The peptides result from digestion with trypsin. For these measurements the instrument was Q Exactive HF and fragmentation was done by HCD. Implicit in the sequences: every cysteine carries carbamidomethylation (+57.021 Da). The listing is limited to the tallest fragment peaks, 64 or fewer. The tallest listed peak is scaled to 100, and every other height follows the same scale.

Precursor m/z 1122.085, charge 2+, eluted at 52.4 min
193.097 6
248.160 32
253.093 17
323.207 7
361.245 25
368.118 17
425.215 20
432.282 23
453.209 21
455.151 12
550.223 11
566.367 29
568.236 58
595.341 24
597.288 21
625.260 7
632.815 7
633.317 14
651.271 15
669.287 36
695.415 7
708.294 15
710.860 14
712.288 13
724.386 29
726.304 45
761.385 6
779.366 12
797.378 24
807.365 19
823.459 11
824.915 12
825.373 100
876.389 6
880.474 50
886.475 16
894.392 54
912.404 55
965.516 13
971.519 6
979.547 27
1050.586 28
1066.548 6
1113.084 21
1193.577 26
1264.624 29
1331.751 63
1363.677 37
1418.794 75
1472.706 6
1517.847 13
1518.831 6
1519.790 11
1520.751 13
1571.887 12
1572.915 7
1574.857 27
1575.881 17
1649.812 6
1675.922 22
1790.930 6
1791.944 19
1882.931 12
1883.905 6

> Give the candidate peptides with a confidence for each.
LSDHDTGVSPLAAVGVEYALTK [99%]

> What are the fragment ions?
| m/z | ion |
|---|---|
| 248.160 | y2 |
| 361.245 | y3 |
| 432.282 | y4 |
| 595.341 | y5 |
| 724.386 | y6 |
| 823.459 | y7 |
| 880.474 | y8 |
| 979.547 | y9 |
| 1050.586 | y10 |
| 1331.751 | y13 |
| 1418.794 | y14 |
| 1517.847 | y15 |
| 1574.857 | y16 |
| 1675.922 | y17 |
| 1790.930 | y18 |
| 453.209 | b4 |
| 568.236 | b5 |
| 669.287 | b6 |
| 726.304 | b7 |
| 825.373 | b8 |
| 912.404 | b9 |
| 1193.577 | b12 |
| 597.288 | b12(2+) |
| 1264.624 | b13 |
| 632.815 | b13(2+) |
| 1363.677 | b14 |
| 710.860 | b15(2+) |
| 1519.790 | b16 |
| 824.915 | b17(2+) |
| 1882.931 | b19 |
| 550.223 | b5-H2O |
| 651.271 | b6-H2O |
| 708.294 | b7-H2O |
| 807.365 | b8-H2O |
| 894.392 | b9-H2O |
| 425.215 | a4 |
| 797.378 | a8 |
| 1113.084 | parent-H2O(2+) |
| 253.093 | internal-DH |
| 368.118 | internal-DHD |
| 455.151 | internal-SDHD |